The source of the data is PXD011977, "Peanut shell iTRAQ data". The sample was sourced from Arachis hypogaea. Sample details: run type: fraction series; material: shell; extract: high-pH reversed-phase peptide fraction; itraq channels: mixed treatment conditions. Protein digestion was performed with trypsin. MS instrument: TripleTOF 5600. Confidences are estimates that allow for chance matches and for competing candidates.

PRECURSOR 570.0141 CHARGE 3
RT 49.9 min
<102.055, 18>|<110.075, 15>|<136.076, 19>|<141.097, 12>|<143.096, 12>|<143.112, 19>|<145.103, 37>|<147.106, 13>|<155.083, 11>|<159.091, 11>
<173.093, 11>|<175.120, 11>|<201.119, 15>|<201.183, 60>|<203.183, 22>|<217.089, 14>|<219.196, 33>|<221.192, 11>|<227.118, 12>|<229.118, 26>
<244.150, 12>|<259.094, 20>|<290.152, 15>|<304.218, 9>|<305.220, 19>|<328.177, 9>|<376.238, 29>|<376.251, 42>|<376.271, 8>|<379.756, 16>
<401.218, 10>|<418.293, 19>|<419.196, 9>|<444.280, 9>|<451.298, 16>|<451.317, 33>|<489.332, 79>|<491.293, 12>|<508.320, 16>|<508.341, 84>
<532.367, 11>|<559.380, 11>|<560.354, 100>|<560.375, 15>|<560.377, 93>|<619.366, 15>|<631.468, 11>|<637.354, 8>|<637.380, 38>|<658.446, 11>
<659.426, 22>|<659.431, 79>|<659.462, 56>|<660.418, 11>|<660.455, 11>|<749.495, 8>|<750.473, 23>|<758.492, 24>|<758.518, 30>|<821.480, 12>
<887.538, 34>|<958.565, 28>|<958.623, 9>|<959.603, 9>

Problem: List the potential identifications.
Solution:
* [iTRAQ8plex]-ALAVVEALEGK[iTRAQ8plex], probability 0.99

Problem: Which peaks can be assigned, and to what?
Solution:
508.341: y2
659.431: b4
489.332: b2
376.251: b1
637.380: y3
887.538: b6
451.317: y1
758.518: b5
750.473: y4
102.055: imm E
560.375: b3
619.366: y3-H2O
532.367: a3

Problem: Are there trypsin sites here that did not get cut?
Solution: Missed sites: 0.

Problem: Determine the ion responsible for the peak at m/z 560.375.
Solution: The signal at m/z 560.375 corresponds to b3, namely the first 3 residues (ALA), charge 1+.

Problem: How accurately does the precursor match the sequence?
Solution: The computed m/z is 570.0203; the error is therefore -10.9 ppm.

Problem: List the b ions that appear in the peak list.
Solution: b1, b2, b3, b4, b5 and b6.